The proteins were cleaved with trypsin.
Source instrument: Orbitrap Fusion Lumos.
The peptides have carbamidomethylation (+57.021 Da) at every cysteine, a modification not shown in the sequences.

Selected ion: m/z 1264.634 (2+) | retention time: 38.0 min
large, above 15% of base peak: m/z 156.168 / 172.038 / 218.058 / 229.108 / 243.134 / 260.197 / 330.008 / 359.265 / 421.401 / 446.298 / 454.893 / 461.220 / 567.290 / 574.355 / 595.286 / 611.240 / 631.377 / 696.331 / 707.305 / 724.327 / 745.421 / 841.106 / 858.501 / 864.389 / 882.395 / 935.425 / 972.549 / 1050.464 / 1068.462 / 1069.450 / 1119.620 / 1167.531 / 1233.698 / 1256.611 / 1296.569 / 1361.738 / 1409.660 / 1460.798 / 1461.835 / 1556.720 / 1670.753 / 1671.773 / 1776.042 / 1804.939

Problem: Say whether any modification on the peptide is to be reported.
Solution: No, there is none to report.

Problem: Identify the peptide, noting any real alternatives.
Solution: IETNHEGTADVEIFNINGQSVLK - 0.99

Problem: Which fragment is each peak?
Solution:
260.197,y2
359.265,y3
446.298,y4
574.355,y5
631.377,y6
745.421,y7
858.501,y8
972.549,y9
1119.620,y10
1361.738,y12
1460.798,y13
1804.939,y17
243.134,b2
595.286,b5
724.327,b6
882.395,b8
1068.462,b10
1167.531,b11
1296.569,b12
1409.660,b13
1556.720,b14
1670.753,b15
707.305,b6-NH3
864.389,b8-H2O
935.425,b9-H2O
696.331,b13-H2O(2+)
567.290,a5

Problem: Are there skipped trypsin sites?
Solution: No missed sites.

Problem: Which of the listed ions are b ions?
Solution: b2, b5, b6, b8, b10, b11, b12, b13, b14 and b15.